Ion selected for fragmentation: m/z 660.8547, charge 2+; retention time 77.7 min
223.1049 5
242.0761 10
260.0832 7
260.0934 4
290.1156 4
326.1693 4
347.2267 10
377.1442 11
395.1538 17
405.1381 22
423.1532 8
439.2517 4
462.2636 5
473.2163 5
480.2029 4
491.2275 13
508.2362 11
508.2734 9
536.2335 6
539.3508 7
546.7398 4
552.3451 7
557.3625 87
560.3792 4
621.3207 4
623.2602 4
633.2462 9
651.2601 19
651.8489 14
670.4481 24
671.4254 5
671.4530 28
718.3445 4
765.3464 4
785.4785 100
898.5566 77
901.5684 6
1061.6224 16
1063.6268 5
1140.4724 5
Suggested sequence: N(+0.98)GSYLDLPLSIK
Confidence: almost certain
Chemical formula: C60H97N13O20
Precursor mass error: -1.8 ppm
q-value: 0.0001
From protein: Probable malate:quinone oxidoreductase (mqo, A5FGX2)
Species: Flavobacterium johnsoniae
Observed mass: 1319.695 Da
Order taken from the database: N1-S3, P8-L9, S10-K12
Labelled peaks: 347.2267: y3 | 557.3625: y5 | 670.4481: y6 | 785.4785: y7 | 898.5566: y8 | 1061.6224: y9 | 260.0832: b3 | 423.1532: b4 | 536.2335: b5 | 651.2601: b6 | 539.3508: y5-H2O | 242.0761: b3-H2O | 405.1381: b4-H2O | 633.2462: b6-H2O | 395.1538: a4 | 508.2362: a5 | 651.8489: p-H2O^2 | 326.1693: DLP internal | 439.2517: LDLP internal

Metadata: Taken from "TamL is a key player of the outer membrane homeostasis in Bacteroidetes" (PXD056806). In terms of species, the sample is from Flavobacterium johnsoniae. The sample: medium: CYE medium. Digest: trypsin. Instrument used: timsTOF Pro.